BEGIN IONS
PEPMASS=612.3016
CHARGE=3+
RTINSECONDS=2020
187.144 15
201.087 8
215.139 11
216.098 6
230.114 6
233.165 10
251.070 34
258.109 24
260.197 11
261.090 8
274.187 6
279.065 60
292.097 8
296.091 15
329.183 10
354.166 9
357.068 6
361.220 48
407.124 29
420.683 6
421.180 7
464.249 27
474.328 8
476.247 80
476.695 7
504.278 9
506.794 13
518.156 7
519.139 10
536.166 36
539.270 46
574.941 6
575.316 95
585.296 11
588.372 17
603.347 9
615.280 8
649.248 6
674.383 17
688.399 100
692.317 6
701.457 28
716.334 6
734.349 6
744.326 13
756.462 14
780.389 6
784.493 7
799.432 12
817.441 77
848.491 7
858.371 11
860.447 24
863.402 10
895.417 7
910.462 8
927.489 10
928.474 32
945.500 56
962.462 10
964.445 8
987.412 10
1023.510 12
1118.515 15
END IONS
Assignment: GGTDRQENEM(+15.99)LNTLIK (highly likely)
Calculated monoisotopic mass: 1833.8891 Da; Mass error: -3.3 ppm; Intensity explained: 13%; Bonds covered: 10 of 15; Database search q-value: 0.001; Species: Chlorobaculum tepidum
Peak annotations: y(6) = 701.46; y(5) = 588.37; y(3)++ = 187.14; b(7) = 744.33; b(8) = 858.37; y(2) = 260.20; b(9) = 987.41; b(6) = 615.28; y(4) = 474.33; y(7) = 848.49; b(8)-NH3++ = 421.18; y(7)-CH4SO = 784.49; b(3) = 216.10; a(7) = 716.33; b(8)-H2O++ = 420.68
Probable co-eluting peptide: EAYGEAVESLR [z=2] - b(2) = 201.09; y(4) = 504.28; y(5) = 603.35; y(6) = 674.38; y(8) = 860.45; y(9) = 1023.51

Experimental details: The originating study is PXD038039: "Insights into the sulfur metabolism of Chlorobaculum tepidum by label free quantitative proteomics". The sample was taken from Chlorobaculum tepidum TLS. Recorded for this sample: material: extracellular sulfur globules; time: 40 hours post incubation. Digestion protease: trypsin. Note that fragmentation was by HCD.